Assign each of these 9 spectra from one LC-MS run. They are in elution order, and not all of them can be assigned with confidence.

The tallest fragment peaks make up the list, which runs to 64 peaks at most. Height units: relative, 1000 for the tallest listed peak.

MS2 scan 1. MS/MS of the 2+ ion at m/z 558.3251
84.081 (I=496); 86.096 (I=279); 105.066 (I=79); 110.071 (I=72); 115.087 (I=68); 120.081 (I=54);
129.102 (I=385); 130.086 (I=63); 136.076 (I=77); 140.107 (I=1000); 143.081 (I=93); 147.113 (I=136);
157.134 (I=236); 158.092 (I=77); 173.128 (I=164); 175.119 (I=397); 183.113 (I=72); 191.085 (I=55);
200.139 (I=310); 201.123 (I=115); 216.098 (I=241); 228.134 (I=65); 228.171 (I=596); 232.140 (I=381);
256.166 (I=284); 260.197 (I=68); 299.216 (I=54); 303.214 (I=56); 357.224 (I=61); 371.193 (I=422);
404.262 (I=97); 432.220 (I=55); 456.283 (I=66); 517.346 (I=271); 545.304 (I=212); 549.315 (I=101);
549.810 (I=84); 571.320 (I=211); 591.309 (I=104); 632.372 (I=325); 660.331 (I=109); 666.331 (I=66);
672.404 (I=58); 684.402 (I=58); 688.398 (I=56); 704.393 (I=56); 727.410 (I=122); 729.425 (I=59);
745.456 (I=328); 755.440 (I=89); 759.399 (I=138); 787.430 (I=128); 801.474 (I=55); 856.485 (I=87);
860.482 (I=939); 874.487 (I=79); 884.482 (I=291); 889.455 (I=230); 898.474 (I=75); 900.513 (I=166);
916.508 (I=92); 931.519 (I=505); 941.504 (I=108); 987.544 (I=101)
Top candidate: K(prop)ADIDLTKR
Chance of being right: 85%
Lower-ranked matches: -
Fragment matches: 175.119 y1 +R; 303.214 y2 +K; 404.262 y3 +T; 517.346 y4 +L; 632.372 y5 +D; 745.456 y6 +I; 860.482 y7 +D; 931.519 y8 +A; 256.166 b2 +K(prop)A; 371.193 b3 +D; 158.092 y1-NH3; 157.134 a1; 228.171 a2; 549.315 p-H2O(2+); 549.810 p-NH3(2+); 84.081 imm(K-NH3); 86.096 imm(L/I)

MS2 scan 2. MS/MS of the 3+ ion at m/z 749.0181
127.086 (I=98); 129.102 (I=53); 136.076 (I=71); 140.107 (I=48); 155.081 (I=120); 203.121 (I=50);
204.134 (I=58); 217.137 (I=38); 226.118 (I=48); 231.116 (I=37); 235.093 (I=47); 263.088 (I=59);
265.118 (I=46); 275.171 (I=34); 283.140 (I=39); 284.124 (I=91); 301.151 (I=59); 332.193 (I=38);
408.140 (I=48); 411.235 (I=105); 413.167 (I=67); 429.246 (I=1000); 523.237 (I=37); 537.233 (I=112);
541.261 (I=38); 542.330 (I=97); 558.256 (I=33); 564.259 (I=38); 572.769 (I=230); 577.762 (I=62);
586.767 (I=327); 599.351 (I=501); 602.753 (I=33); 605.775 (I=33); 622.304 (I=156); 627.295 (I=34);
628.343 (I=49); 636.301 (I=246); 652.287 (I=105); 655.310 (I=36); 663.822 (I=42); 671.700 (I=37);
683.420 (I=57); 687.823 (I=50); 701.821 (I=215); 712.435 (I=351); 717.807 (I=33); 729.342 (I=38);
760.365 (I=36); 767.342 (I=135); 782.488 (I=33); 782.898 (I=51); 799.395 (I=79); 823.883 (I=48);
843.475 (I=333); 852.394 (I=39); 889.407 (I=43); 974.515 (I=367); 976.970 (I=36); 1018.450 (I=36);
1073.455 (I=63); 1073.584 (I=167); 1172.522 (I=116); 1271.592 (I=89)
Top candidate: YEDIC(cam)PSTHNMDVPNIK(prop)R
Chance of being right: 35%
Lower-ranked matches: -
Fragment matches: 683.420 y5; 782.488 y6 +V; 782.898 y13(2+); 976.970 y16(2+) +DIC(cam); 408.140 b3 +YED; 265.118 a2; 136.076 imm(Y)

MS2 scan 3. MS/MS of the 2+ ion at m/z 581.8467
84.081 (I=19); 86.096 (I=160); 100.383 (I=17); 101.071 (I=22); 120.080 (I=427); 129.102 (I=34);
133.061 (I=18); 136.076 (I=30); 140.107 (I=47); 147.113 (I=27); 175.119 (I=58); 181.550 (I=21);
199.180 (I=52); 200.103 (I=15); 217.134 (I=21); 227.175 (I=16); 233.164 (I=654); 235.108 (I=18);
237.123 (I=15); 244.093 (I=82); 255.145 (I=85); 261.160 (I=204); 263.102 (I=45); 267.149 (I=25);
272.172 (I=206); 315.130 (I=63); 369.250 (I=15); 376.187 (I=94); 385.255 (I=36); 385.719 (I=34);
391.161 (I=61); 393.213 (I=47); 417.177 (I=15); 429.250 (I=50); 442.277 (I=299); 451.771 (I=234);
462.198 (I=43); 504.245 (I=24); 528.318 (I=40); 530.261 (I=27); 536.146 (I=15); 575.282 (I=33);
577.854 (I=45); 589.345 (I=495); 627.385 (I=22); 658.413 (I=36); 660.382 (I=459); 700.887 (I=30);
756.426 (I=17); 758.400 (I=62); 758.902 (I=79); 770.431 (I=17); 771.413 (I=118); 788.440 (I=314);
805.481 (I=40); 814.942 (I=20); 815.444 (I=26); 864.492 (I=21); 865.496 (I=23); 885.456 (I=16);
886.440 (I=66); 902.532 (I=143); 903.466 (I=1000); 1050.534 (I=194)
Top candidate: FLPFK(prop)VVEK
Chance of being right: 35%
Lower-ranked matches: -
Fragment matches: 147.113 y1 +K; 658.413 y5; 805.481 y6 +F; 902.532 y7 +P; 451.771 y7(2+); 261.160 b2 +FL; 129.102 y1-H2O; 233.164 a2; 429.250 internal PFK(prop); 528.318 internal PFK(prop)V; 627.385 internal PFK(prop)VV; 756.426 internal PFK(prop)VVE; 84.081 imm(K-NH3); 86.096 imm(L/I); 120.080 imm(F)

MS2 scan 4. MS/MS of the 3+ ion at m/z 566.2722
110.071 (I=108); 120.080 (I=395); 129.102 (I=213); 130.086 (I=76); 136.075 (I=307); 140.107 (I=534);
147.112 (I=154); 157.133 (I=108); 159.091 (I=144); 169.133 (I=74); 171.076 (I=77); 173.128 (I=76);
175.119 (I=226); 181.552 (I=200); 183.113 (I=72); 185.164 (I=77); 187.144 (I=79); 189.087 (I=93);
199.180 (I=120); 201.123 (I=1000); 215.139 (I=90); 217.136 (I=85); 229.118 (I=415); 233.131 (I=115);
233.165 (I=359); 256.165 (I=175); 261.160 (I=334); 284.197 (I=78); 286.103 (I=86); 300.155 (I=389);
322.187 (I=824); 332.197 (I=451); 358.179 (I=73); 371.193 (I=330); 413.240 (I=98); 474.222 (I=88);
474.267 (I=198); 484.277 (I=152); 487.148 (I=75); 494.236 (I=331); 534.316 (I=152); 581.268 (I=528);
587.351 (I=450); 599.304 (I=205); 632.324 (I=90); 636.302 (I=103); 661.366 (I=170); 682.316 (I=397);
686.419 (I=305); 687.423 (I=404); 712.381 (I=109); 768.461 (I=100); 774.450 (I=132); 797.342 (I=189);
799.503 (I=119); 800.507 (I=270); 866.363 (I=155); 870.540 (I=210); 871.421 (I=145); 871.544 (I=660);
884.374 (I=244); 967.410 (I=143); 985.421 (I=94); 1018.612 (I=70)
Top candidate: DLAK(prop)DITSDTSGDFR
Chance of being right: 90%
Lower-ranked matches: -
Fragment matches: 175.119 y1 +R; 322.187 y2 +F; 494.236 y4 +GD; 581.268 y5 +S; 682.316 y6 +T; 797.342 y7 +D; 884.374 y8 +S; 985.421 y9 +T; 229.118 b2 +DL; 300.155 b3 +A; 484.277 b4 +K(prop); 599.304 b5 +D; 712.381 b6 +I; 866.363 y8-H2O; 967.410 y9-H2O; 201.123 a2; 171.076 internal TS-H2O; 187.144 internal IT-CO; 189.087 internal TS; 215.139 internal IT; 256.165 internal AK(prop); 371.193 internal AK(prop)D; 413.240 internal K(prop)DI; 120.080 imm(F)

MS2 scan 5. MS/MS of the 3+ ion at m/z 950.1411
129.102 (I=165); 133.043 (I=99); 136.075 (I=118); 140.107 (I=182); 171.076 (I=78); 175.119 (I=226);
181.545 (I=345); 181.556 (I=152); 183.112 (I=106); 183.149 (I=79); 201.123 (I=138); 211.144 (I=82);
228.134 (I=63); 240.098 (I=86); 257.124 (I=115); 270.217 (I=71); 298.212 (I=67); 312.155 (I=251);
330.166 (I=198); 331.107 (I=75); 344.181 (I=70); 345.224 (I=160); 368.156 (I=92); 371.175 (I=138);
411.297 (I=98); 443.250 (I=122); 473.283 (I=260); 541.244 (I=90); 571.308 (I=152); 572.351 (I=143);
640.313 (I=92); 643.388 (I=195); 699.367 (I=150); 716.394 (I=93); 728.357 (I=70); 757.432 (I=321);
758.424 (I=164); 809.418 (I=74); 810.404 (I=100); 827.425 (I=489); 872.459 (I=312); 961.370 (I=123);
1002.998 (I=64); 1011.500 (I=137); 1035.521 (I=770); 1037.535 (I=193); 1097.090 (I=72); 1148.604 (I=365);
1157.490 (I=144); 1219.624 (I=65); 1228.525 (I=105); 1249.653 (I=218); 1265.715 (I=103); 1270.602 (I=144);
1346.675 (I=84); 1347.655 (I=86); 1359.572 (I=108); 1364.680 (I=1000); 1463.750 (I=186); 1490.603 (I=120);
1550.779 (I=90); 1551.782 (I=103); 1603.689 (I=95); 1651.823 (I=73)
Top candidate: VTELQQQPLC(cam)TSVN(deam)TIYDNAVQGLR
Chance of being right: 99%
Lower-ranked matches: -
Fragment matches: 175.119 y1 +R; 345.224 y3 +GL; 473.283 y4 +Q; 572.351 y5 +V; 643.388 y6 +A; 757.432 y7 +N; 872.459 y8 +D; 1035.521 y9 +Y; 1148.604 y10 +I; 1249.653 y11 +T; 1364.680 y12 +N(deam); 1463.750 y13 +V; 1550.779 y14 +S; 1651.823 y15 +T; 1011.500 y18(2+) +PLC(cam); 201.123 b2 +VT; 330.166 b3 +E; 443.250 b4 +L; 571.308 b5 +Q; 699.367 b6 +Q; 827.425 b7 +Q; 1346.675 y12-H2O; 1347.655 y12-NH3; 183.112 b2-H2O; 312.155 b3-H2O; 809.418 b7-H2O; 810.404 b7-NH3; 183.149 internal PL-CO; 211.144 internal PL; 228.134 internal VQ; 257.124 internal QQ; 344.181 internal TEL; 371.175 internal PLC(cam); 133.043 imm(C(cam)); 136.075 imm(Y); 1551.782 y14 M+1

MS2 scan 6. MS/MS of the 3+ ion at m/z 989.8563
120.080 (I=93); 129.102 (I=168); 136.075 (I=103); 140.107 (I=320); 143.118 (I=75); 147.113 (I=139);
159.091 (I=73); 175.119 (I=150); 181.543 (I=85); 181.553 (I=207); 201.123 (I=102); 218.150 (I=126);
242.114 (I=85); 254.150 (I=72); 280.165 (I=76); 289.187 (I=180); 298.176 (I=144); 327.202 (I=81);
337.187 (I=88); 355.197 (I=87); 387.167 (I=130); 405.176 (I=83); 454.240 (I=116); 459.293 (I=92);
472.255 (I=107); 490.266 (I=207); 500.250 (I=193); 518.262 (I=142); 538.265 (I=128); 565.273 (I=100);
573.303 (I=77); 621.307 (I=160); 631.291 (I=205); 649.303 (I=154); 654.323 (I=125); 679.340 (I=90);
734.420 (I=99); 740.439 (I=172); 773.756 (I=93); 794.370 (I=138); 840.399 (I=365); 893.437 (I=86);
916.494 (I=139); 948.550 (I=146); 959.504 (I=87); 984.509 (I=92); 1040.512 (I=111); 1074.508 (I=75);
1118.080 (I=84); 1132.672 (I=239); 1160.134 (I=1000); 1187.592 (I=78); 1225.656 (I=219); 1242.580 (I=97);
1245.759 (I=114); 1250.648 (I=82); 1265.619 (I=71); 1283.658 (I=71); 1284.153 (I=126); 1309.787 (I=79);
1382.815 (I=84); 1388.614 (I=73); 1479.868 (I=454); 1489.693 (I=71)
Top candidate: YGPSLMPGGNKEAWPHIK(prop)TIFQGIAAK
Chance of being right: 90%
Lower-ranked matches: -
Fragment matches: 147.113 y1 +K; 218.150 y2 +A; 289.187 y3 +A; 459.293 y5 +GI; 734.420 y7 +FQ; 948.550 y9 +TI; 1132.672 y10 +K(prop); 1245.759 y11 +I; 1382.815 y12 +H; 1479.868 y13 +P; 740.439 y13(2+); 1160.134 y21(2+); 1225.656 y22(2+) +M; 916.494 y25(3+) +PSL; 405.176 b4; 518.262 b5 +L; 649.303 b6 +M; 1283.658 b23(2+); 129.102 y1-H2O; 201.123 y2-NH3; 387.167 b4-H2O; 500.250 b5-H2O; 631.291 b6-H2O; 490.266 a5; 621.307 a6; 242.114 internal GPS; 280.165 internal PSL-H2O; 298.176 internal PSL; 355.197 internal GPSL; 454.240 internal PGGNK; 120.080 imm(F); 136.075 imm(Y); 159.091 imm(W); 1284.153 b23(2+) M+1

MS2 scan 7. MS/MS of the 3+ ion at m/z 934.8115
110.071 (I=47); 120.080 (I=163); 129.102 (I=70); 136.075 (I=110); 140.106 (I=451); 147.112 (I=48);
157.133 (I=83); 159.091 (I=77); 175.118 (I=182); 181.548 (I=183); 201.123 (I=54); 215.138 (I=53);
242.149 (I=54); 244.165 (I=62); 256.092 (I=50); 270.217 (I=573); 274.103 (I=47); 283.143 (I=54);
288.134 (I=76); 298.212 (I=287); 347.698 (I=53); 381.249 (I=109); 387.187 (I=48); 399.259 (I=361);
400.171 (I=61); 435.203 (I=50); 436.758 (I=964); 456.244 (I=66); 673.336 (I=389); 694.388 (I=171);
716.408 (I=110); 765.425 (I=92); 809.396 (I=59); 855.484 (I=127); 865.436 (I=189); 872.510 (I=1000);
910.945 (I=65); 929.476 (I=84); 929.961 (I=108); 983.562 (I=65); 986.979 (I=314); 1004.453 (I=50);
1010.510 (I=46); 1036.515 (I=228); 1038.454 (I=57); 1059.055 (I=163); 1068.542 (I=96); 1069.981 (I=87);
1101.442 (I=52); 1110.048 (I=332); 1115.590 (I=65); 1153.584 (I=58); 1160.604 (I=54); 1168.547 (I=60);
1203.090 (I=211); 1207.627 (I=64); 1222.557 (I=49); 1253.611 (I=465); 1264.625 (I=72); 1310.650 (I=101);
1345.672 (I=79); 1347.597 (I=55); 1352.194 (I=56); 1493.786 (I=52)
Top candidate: GSELWLGVDALGLNIYEQN(deam)DRLTPK
Chance of being right: 45%
Lower-ranked matches: GSELWLGVDALGLNIYEQ(deam)NDRLTPK (10%); GSELWLGVDALGLN(deam)IYEQNDRLTPK (10%)
Localization is not certain.
Fragment matches for the first candidate: 147.112 y1 +K; 244.165 y2 +P; 1264.625 y10; 1059.055 y19(2+); 1115.590 y20(2+) +L; 274.103 b3 +GSE; 387.187 b4 +L; 129.102 y1-H2O; 256.092 b3-H2O; 136.075 imm(Y); 159.091 imm(W)

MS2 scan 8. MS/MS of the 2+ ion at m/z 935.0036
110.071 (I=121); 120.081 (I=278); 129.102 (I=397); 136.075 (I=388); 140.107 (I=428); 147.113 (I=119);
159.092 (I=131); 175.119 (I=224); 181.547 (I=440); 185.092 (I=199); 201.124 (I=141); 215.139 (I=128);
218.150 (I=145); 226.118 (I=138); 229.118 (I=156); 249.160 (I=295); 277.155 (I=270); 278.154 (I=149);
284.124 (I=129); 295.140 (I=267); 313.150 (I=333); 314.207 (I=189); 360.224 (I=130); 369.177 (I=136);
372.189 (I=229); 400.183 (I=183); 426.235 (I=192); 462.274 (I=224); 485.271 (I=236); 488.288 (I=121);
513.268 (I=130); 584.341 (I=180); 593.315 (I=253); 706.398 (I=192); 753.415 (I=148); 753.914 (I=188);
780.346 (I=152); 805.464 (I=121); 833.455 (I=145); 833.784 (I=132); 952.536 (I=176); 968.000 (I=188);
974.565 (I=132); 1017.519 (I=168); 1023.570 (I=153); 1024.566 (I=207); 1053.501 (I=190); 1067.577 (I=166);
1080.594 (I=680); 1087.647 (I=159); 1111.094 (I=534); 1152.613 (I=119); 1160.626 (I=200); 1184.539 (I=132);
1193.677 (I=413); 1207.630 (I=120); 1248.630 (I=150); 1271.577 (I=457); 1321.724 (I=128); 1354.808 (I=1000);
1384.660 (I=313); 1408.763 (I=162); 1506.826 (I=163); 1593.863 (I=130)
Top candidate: LYSPSQIGAFVLMK(prop)MK
Chance of being right: 90%
Lower-ranked matches: -
Fragment matches: 147.113 y1 +K; 278.154 y2 +M; 462.274 y3 +K(prop); 593.315 y4 +M; 706.398 y5 +L; 805.464 y6 +V; 952.536 y7 +F; 1023.570 y8 +A; 1080.594 y9 +G; 1193.677 y10 +I; 1408.763 y12 +SQ; 753.415 y13(2+) +P; 277.155 b2 +LY; 129.102 y1-H2O; 249.160 a2; 295.140 internal PSQ-H2O; 313.150 internal PSQ; 400.183 internal SPSQ; 426.235 internal PSQI; 120.081 imm(F); 136.075 imm(Y); 753.914 y13(2+) M+1

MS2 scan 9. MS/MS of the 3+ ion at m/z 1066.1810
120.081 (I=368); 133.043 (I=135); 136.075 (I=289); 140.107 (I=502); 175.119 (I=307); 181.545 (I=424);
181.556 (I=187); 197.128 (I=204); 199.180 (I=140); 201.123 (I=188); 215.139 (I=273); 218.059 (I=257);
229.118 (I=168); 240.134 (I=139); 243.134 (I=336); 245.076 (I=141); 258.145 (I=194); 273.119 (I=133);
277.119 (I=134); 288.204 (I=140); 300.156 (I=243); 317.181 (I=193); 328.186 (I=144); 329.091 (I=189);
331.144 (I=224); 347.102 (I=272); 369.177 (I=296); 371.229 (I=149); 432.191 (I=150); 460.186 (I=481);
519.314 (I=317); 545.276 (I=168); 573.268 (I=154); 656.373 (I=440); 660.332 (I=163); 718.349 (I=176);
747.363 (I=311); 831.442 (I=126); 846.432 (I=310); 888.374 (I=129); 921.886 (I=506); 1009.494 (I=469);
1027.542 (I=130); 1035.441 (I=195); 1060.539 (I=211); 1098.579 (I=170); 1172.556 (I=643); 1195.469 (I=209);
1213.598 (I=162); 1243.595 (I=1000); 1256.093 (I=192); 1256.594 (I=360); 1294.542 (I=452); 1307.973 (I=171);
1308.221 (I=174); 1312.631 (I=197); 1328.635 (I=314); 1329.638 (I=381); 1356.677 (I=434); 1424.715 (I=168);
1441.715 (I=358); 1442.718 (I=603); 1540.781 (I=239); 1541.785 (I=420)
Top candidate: IEGC(cam)IIGFDEYMNLVLDDAEEIHSK(prop)TK as its M+1 isotope
Chance of being right: 35%
Lower-ranked matches: -
Fragment matches: 519.314 y4; 656.373 y5 +H; 1027.542 y8 +EEI; 1098.579 y9 +A; 1213.598 y10 +D; 1328.635 y11 +D; 1441.715 y12 +L; 1540.781 y13 +V; 243.134 b2 +IE; 300.156 b3 +G; 460.186 b4 +C(cam); 573.268 b5 +I; 215.139 a2; 432.191 a4; 545.276 a5; 328.186 internal VLD; 329.091 internal EGC(cam)-H2O; 331.144 internal GC(cam)I; 347.102 internal EGC(cam); 120.081 imm(F); 133.043 imm(C(cam)); 136.075 imm(Y); 1329.638 y11 M+1; 1442.718 y12 M+1; 1541.785 y13 M+1

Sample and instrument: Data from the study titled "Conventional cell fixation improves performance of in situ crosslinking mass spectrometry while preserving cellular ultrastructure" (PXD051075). Organisms in this study: Escherichia coli and Homo sapiens. Conditions of this sample: strain: A549; material: cells; treatment: 4% formaldehyde fixation; dose: 1 mM labeling reagent; time: 30 min labeling; medium: Ham's F-12K with 10% FBS. Protease for the digest: trypsin. For these measurements the instrument was Orbitrap Eclipse and fragmentation was done by HCD.